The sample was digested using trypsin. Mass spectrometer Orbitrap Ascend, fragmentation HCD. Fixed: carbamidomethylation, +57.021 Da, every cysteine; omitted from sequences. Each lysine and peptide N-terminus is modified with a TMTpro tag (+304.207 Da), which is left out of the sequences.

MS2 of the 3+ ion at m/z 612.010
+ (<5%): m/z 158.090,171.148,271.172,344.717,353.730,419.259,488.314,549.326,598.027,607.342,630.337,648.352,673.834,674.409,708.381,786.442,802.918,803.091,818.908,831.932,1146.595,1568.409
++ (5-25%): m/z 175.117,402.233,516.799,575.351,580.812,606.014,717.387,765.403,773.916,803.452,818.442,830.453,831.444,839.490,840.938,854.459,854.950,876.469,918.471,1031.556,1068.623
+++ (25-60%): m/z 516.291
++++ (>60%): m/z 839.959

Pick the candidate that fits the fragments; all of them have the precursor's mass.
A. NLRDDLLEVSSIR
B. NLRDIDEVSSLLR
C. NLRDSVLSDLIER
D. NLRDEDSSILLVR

B, i.e. NLRDIDEVSSLLR. Ion matches (b and y): 9 for A, 16 for B, 7 for C and 7 for D.

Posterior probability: 99%
Annotated peaks:
y1: 175.117
y4: 488.314
y5: 575.351
y6: 674.409
y7: 803.452
y8: 918.471
y9: 1031.556
y10: 1146.595
b1: 419.259
b3 2+: 344.717
b4 2+: 402.233
b6 2+: 516.291
b7 2+: 580.812
b8 2+: 630.337
b10 2+: 717.387
b11 2+: 773.916
b12 2+: 830.453
y1-NH3: 158.090
y2-NH3: 271.172
b4-NH3: 786.442
b10-H2O 2+: 708.381
b11-NH3 2+: 765.403
precursor-H2O 3+: 606.014